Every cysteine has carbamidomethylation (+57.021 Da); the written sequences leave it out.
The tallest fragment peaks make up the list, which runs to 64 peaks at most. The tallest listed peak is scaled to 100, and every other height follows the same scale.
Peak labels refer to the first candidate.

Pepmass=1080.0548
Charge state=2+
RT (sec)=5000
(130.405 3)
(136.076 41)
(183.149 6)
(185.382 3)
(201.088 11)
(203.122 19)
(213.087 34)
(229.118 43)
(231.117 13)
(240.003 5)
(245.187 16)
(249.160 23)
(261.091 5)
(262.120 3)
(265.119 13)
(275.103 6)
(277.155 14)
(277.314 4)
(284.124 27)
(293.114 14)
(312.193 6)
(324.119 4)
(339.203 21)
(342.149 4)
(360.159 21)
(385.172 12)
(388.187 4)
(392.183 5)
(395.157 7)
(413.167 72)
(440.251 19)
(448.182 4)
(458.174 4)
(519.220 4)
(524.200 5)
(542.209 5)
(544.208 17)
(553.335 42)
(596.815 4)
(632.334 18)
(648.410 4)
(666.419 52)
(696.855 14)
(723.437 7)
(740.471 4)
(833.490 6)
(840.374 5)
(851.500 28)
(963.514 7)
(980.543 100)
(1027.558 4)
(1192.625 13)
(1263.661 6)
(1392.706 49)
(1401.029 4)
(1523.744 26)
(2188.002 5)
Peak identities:
- y2, 245.19
- b3, 312.19
- b4, 440.25
- b5, 553.34
- b6, 666.42
- b7, 723.44
- b8, 851.50
- b9, 980.54
- b11, 1192.63
- b12, 1263.66
- b13, 1392.71
- b14, 1523.74
- b6-H2O, 648.41
- b8-H2O, 833.49
- b9-NH3, 963.51
- AE internal, 201.09
- MV-CO internal, 203.12
- PD internal, 213.09
- VE internal, 229.12
- MV internal, 231.12
- YL-CO internal, 249.16
- EM internal, 261.09
- EY-CO internal, 265.12
- EY-H2O internal, 275.10
- YL internal, 277.16
- PDA internal, 284.12
- EY internal, 293.11
- PIQ internal, 339.20
- EMV-H2O internal, 342.15
- EMV internal, 360.16
- VEY internal, 392.18
- EPDA internal, 413.17
- PDAEM internal, 544.21
- Y immonium, 136.08
Best hit: TPIQILGQEPDAEMVEYLI
ID confidence: 98%
Formula: C97H155N21O32S
Monoisotopic mass: 2158.0868 Da
Explained intensity: 86%
Bond coverage: 12 of 18
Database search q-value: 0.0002
From protein: Angiomotin (AMOT, Q4VCS5)
Observed mass: 2158.095 Da
Residues whose order the peaks leave open: T1-I3, P10-D11, V15-Y17

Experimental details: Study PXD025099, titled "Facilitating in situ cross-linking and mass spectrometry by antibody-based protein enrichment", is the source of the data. Source organism: Homo sapiens. Recorded for this sample: treatment: no cross-linker; extract: anti-CCT antibody immunoprecipitation. Peptides were produced with trypsin as the protease. Mass spectrometer: Q Exactive HF. Fragmentation method: HCD.